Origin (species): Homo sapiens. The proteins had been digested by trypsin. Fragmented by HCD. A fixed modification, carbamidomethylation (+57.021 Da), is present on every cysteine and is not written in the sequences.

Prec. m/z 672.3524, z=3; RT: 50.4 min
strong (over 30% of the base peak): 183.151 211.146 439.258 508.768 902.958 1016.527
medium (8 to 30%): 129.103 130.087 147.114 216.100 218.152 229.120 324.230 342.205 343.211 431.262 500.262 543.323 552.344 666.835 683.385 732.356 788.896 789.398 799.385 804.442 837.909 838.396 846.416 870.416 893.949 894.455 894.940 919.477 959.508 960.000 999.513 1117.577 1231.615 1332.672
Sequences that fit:
1. PLIDLMTNTPDMNKNVAK | 0.99
PTMs: none
Elemental formula: C86H147N23O28S2
Calculated mass: 2014.0227 Da
Matched intensity: 86%
From protein: G2 and S phase-expressed protein 1 (GTSE1, Q9NYZ3)
Location: 688-705
Protein's organism: Homo sapiens
Assigned peaks:
y1-H2O: 129.103
y1-NH3: 130.087
y1: 147.114
a2: 183.151
b2: 211.146
internal-TN: 216.100
y2: 218.152
internal-ID: 229.120
b3: 324.230
internal-LID: 342.205
y4: 431.262
b4: 439.258
y9++: 508.768
b5: 552.344
y12++: 666.835
b6: 683.385
y13++: 732.356
y14++: 788.896
y14++ 13C: 789.398
y7: 804.442
y15-NH3++: 837.909
y15++: 846.416
y16-H2O++: 893.949
y16-H2O++ 13C: 894.455
y16++: 902.958
y8: 919.477
y17++: 959.508
y9: 1016.527
y10: 1117.577
y11: 1231.615
y12: 1332.672